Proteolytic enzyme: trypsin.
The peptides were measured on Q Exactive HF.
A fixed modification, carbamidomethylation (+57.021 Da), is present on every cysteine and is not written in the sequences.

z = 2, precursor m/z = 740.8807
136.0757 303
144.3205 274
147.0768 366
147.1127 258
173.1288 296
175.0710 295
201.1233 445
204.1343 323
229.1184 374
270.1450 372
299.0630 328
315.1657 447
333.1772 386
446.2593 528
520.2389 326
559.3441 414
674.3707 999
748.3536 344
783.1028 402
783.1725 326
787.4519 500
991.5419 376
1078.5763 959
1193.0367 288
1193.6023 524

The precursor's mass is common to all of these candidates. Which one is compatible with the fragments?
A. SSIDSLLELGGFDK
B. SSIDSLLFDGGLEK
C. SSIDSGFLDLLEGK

C fits best.

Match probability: 99%
Fragment annotation:
147.0768 → a2+
147.1127 → y1+
173.1288 → int SI-CO
175.0710 → b2+
201.1233 → int SI
204.1343 → y2+
229.1184 → int ID
270.1450 → b3-H2O+
315.1657 → y3-H2O+
333.1772 → y3+
446.2593 → y4+
559.3441 → y5+
674.3707 → y6+
787.4519 → y7+
991.5419 → y9+
1078.5763 → y10+
1193.6023 → y11+